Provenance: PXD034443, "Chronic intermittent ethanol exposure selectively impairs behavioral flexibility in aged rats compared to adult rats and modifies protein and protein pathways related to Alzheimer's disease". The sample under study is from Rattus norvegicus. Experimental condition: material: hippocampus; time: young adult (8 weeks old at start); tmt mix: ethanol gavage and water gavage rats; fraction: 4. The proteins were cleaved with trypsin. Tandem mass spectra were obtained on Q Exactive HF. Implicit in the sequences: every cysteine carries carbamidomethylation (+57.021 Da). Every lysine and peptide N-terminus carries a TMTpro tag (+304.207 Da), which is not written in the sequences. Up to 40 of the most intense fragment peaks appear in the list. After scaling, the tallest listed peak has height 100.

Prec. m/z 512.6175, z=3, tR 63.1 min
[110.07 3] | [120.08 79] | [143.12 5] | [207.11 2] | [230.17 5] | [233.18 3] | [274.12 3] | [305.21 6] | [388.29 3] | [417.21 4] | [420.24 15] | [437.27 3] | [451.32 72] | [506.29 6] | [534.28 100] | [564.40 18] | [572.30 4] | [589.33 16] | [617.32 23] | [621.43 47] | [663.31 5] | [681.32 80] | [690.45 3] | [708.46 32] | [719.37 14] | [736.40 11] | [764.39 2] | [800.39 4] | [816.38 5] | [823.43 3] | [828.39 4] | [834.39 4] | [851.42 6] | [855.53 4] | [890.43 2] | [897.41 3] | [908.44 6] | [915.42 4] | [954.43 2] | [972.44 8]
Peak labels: y_1 at 451.32; y_2 at 564.40; y_3 at 621.43; y_4 at 708.46; y_5 at 855.53; b_1 at 420.24; b_2 at 534.28; b_3 at 681.32; b_4 at 828.39; b_5 at 915.42; b_6 at 972.44; y_4-H2O at 690.45; b_3-CH4SO at 617.32; b_3-H2O at 663.31; b_4-CH4SO at 764.39; b_5-CH4SO at 851.42; b_5-H2O at 897.41; b_6-CH4SO at 908.44; b_6-H2O at 954.43; a_2 at 506.29; a_4 at 800.39; F immonium at 120.08; whole tag at 305.21
Assignment: DNM[Oxidation]FSGLK [firm]
Formula: C55[13C]14H112N12[15N]4O20S | Calculated mass: 1534.8311 Da | Precursor error: -0.3 ppm | Share of listed intensity explained: 85% | Backbone bonds with an ion: 7 of 7